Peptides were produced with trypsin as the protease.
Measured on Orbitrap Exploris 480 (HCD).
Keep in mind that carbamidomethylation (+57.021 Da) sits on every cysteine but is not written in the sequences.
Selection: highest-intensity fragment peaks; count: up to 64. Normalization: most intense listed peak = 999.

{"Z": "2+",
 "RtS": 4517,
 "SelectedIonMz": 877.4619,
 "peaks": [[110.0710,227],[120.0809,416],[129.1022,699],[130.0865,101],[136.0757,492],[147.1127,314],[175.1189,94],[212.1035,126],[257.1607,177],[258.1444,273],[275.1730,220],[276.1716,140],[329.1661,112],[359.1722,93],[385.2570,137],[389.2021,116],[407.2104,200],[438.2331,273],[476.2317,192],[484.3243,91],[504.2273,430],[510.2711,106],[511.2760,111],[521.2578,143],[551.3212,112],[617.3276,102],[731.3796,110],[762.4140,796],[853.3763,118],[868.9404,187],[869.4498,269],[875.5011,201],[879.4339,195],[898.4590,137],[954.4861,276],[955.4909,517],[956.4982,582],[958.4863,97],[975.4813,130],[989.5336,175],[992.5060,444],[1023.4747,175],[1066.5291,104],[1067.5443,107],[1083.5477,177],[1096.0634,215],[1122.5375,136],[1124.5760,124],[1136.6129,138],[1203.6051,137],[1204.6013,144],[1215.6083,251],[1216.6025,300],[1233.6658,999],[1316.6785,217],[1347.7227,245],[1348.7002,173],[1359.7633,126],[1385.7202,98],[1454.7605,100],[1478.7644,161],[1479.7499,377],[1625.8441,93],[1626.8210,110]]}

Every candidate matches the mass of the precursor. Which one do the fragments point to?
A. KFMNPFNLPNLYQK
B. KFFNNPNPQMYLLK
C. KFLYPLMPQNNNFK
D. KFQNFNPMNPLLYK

A, that is, KFMNPFNLPNLYQK. Count of matched b and y ions: 21 for A, 4 for B, 4 for C and 4 for D.

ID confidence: almost certain, 99%
Ion assignments: 147.1127 = y1, 275.1730 = y2, 438.2331 = y3, 551.3212 = y4, 762.4140 = y6, 875.5011 = y7, 989.5336 = y8, 1136.6129 = y9, 1233.6658 = y10, 617.3276 = y10^2+, 1347.7227 = y11, 1478.7644 = y12, 1625.8441 = y13, 276.1716 = b2, 407.2104 = b3, 521.2578 = b4, 879.4339 = b7, 992.5060 = b8, 1203.6051 = b10, 1316.6785 = b11, 1479.7499 = b12, 129.1022 = y1-H2O, 130.0865 = y1-NH3, 257.1607 = y2-H2O, 258.1444 = y2-NH3, 389.2021 = b3-H2O, 504.2273 = b4-NH3, 975.4813 = b8-NH3, 731.3796 = b12-H2O^2+, 868.9404 = p-NH3^2+, 212.1035 = int NP, 359.1722 = int NPF, 120.0809 = imm(F), 136.0757 = imm(Y), 869.4498 = p-NH3^2+ isotope, 1204.6013 = b10 isotope